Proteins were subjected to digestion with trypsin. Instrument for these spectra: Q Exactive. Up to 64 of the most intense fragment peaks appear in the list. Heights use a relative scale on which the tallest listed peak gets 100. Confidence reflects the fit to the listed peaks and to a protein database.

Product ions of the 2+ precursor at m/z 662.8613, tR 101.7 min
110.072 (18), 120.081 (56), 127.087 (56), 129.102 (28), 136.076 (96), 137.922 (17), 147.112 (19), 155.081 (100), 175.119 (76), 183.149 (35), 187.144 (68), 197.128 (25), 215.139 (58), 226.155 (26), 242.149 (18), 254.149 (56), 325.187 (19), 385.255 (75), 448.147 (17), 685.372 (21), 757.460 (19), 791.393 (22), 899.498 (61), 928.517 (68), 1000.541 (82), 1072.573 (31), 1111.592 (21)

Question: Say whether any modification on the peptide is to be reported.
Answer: Nope.

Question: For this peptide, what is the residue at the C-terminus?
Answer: It is arginine (R).

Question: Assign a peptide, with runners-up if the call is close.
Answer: GPVATTINADPLR (confident, 99%)

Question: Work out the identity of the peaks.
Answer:
155.081 → b2+
1000.541 → y9+
175.119 → y1+
385.255 → y3+
187.144 → internal-TI-CO
899.498 → y8+
215.139 → internal-TI
127.087 → a2+
254.149 → b3+
226.155 → a3+
197.128 → internal-PV
325.187 → b4+

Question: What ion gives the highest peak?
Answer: The peak at m/z 155.081 is b2+: the first 2 residues (GP), charge 1+.